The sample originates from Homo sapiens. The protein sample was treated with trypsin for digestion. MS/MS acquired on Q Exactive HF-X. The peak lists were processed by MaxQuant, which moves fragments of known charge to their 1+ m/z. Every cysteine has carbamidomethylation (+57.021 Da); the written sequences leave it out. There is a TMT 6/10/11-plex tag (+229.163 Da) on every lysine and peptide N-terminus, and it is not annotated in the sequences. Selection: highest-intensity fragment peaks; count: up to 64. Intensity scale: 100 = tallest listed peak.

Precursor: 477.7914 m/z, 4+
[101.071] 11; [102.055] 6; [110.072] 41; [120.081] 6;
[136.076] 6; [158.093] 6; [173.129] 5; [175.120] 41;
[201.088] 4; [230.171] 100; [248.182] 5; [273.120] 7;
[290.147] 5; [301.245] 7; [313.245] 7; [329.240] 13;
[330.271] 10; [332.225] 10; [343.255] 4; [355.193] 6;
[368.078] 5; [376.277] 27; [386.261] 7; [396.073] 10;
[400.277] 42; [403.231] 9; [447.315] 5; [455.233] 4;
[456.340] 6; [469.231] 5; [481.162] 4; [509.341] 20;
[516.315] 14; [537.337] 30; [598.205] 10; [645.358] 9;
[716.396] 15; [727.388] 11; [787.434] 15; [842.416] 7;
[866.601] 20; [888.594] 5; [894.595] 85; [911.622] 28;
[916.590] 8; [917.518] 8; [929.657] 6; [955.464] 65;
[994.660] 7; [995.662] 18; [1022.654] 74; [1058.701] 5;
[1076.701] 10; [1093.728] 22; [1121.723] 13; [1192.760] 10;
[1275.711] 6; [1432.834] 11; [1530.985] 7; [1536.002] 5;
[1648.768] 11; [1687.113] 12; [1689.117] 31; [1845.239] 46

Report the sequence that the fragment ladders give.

At charge 4+, a precursor m/z of 477.7914 gives a neutral mass of 1907.136 Da.

y series (read from the C-terminus; start 19.018, water plus a proton):
y1 175.120: +156.102 = R
y2 290.147: +115.027 = D
y3 403.231: +113.084 = L/I
y4 516.315: +113.084 = L/I
y5 645.358: +129.043 = E
y6 716.396: +71.038 = A
y7 787.434: +71.038 = A
Subtracting the last y ion from MH+: 1120.71 = an unread stretch

b-ion ladder, read starting at the N-terminus, from a single proton (1.007):
b1 329.240: +328.233 = V with the terminal +229.16
b2 400.277: +71.037 = A
b3 537.337: +137.060 = H
b4 894.595: +357.258 = K(+229.16)
b5 1022.654: +128.059 = Q
b6 1121.723: +99.069 = V
b7 1192.760: +71.037 = A

The matched sequence, VAHKQVAAELLDR, has a theoretical mass of 1907.136 Da. These steps cannot tell L from I.

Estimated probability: 99%
Matched peaks: Imm-Q at 101.071; Imm-E at 102.055; Imm-H at 110.072; y1-NH3 at 158.093; y1 at 175.120; internal AE at 201.088; intact tag at 230.171; y2-NH3 at 273.120; y2 at 290.147; a1 at 301.245; b1 at 329.240; b2 at 400.277; y3 at 403.231; a3 at 509.341; y4 at 516.315; b3 at 537.337; y5 at 645.358; y6 at 716.396; y7 at 787.434; a4 at 866.601; b4 at 894.595; a5 at 994.660; b5 at 1022.654; a6 at 1093.728; b6 at 1121.723; b7 at 1192.760